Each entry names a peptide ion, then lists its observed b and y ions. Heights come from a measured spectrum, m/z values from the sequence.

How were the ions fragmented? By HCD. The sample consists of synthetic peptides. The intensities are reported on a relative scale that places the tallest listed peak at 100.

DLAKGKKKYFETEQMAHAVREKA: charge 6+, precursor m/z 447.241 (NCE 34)
mz 218.150 abund 8 = y2
mz 229.118 abund 13 = b2
mz 270.824 abund 8 = y7^3
mz 294.503 abund 5 = y8^3
mz 300.155 abund 1 = b3
mz 301.685 abund 3 = y5^2
mz 337.203 abund 12 = y6^2
mz 338.183 abund 5 = y9^3
mz 347.193 abund 3 = y3
mz 405.733 abund 100 = y7^2
mz 428.250 abund 2 = b4
mz 436.915 abund 1 = b11^3
mz 441.251 abund 52 = y8^2
mz 457.566 abund 3 = y12^3
mz 470.598 abund 2 = b12^3
mz 485.272 abund 2 = b5
mz 503.294 abund 10 = y4
mz 506.771 abund 30 = y9^2
mz 513.612 abund 4 = b13^3
mz 516.814 abund 2 = b9^2
mz 556.298 abund 5 = b14^3
mz 570.801 abund 12 = y10^2
mz 590.348 abund 2 = b10^2
mz 602.362 abund 23 = y5
mz 635.322 abund 8 = y11^2
mz 654.869 abund 2 = b11^2
mz 673.399 abund 41 = y6
mz 685.846 abund 7 = y12^2
mz 705.393 abund 3 = b12^2
mz 750.367 abund 3 = y13^2
mz 751.060 abund 1 = y19^3
mz 769.914 abund 3 = b13^2
mz 810.458 abund 9 = y7
mz 881.495 abund 8 = y8
mz 1012.536 abund 1 = y9

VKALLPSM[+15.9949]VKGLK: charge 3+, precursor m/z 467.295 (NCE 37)
mz 147.113 abund 26 = y1
mz 228.171 abund 25 = b2
mz 260.197 abund 5 = y2
mz 299.208 abund 16 = b3
mz 317.218 abund 24 = y3
mz 346.212 abund 3 = y6^2
mz 389.728 abund 8 = y7^2
mz 412.292 abund 5 = b4
mz 438.255 abund 100 = y8^2
mz 445.313 abund 29 = y4
mz 494.797 abund 16 = y9^2
mz 525.376 abund 7 = b5
mz 544.382 abund 19 = y5
mz 551.339 abund 1 = y10^2
mz 586.857 abund 2 = y11^2
mz 650.905 abund 2 = y12^2
mz 691.417 abund 12 = y6
mz 778.449 abund 35 = y7
mz 856.496 abund 1 = b8
mz 875.502 abund 73 = y8
mz 988.586 abund 8 = y9

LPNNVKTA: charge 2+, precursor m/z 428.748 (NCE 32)
mz 191.103 abund 32 = y2
mz 211.144 abund 7 = b2
mz 319.198 abund 19 = y3
mz 325.187 abund 3 = b3
mz 372.206 abund 100 = y7^2
mz 384.224 abund 2 = b7^2
mz 418.266 abund 6 = y4
mz 439.230 abund 10 = b4
mz 532.309 abund 12 = y5
mz 538.298 abund 7 = b5
mz 646.352 abund 33 = y6
mz 666.393 abund 3 = b6
mz 743.405 abund 26 = y7

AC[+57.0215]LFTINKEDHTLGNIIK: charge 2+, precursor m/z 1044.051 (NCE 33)
mz 147.113 abund 20 = y1
mz 232.075 abund 100 = b2
mz 260.197 abund 21 = y2
mz 345.159 abund 78 = b3
mz 373.281 abund 6 = y3
mz 487.324 abund 5 = y4
mz 492.228 abund 15 = b4
mz 544.345 abund 25 = y5
mz 593.275 abund 14 = b5
mz 634.354 abund 4 = y11^2
mz 657.429 abund 18 = y6
mz 665.316 abund 7 = b11^2
mz 691.375 abund 10 = y12^2
mz 706.359 abund 6 = b6
mz 715.840 abund 8 = b12^2
mz 747.917 abund 6 = y13^2
mz 758.477 abund 16 = y7
mz 772.382 abund 7 = b13^2
mz 798.441 abund 11 = y14^2
mz 800.893 abund 8 = b14^2
mz 820.402 abund 6 = b7
mz 857.914 abund 56 = b15^2
mz 871.975 abund 11 = y15^2
mz 895.536 abund 31 = y8
mz 914.457 abund 23 = b16^2
mz 928.517 abund 9 = y16^2
mz 948.497 abund 5 = b8
mz 970.999 abund 10 = b17^2
mz 1008.533 abund 12 = y17^2
mz 1010.563 abund 15 = y9
mz 1077.540 abund 10 = b9
mz 1139.605 abund 23 = y10
mz 1192.567 abund 12 = b10
mz 1267.700 abund 17 = y11
mz 1329.626 abund 10 = b11
mz 1381.743 abund 40 = y12
mz 1430.673 abund 5 = b12
mz 1494.828 abund 18 = y13
mz 1543.757 abund 5 = b13
mz 1595.875 abund 20 = y14
mz 1714.822 abund 3 = b15
mz 1742.944 abund 8 = y15
mz 1827.906 abund 2 = b16
mz 1856.028 abund 2 = y16

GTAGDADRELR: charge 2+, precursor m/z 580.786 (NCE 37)
mz 159.076 abund 27 = b2
mz 175.119 abund 70 = y1
mz 287.135 abund 3 = b4
mz 288.203 abund 91 = y2
mz 344.690 abund 6 = y5^2
mz 380.209 abund 100 = y6^2
mz 417.246 abund 13 = y3
mz 437.723 abund 6 = y7^2
mz 466.233 abund 8 = y8^2
mz 501.752 abund 11 = y9^2
mz 552.276 abund 5 = y10^2
mz 573.347 abund 12 = y4
mz 744.327 abund 12 = b8
mz 873.370 abund 35 = b9
mz 931.459 abund 3 = y8
mz 986.454 abund 21 = b10

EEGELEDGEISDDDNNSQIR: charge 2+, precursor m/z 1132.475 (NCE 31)
mz 175.119 abund 17 = y1
mz 259.092 abund 9 = b2
mz 288.203 abund 8 = y2
mz 316.114 abund 12 = b3
mz 416.262 abund 6 = y3
mz 445.157 abund 16 = b4
mz 503.294 abund 11 = y4
mz 558.241 abund 7 = b5
mz 617.337 abund 9 = y5
mz 687.283 abund 5 = b6
mz 731.379 abund 25 = y6
mz 802.310 abund 3 = b7
mz 846.406 abund 19 = y7
mz 859.332 abund 4 = b8
mz 961.433 abund 26 = y8
mz 988.374 abund 5 = b9
mz 1076.460 abund 26 = y9
mz 1101.458 abund 3 = b10
mz 1163.492 abund 100 = y10
mz 1276.576 abund 42 = y11
mz 1405.619 abund 10 = y12
mz 1462.641 abund 33 = y13
mz 1577.667 abund 34 = y14
mz 1706.710 abund 16 = y15
mz 1819.794 abund 4 = y16

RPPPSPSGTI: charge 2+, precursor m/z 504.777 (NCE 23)
mz 132.102 abund 36 = y1
mz 233.150 abund 24 = y2
mz 254.161 abund 41 = b2
mz 290.171 abund 9 = y3
mz 316.679 abund 2 = b6^2
mz 351.214 abund 3 = b3
mz 360.195 abund 3 = b7^2
mz 388.706 abund 8 = b8^2
mz 439.230 abund 100 = b9^2
mz 474.256 abund 30 = y5
mz 535.299 abund 51 = b5
mz 658.341 abund 3 = y7
mz 719.383 abund 29 = b7
mz 755.393 abund 35 = y8
mz 776.405 abund 47 = b8
mz 877.453 abund 76 = b9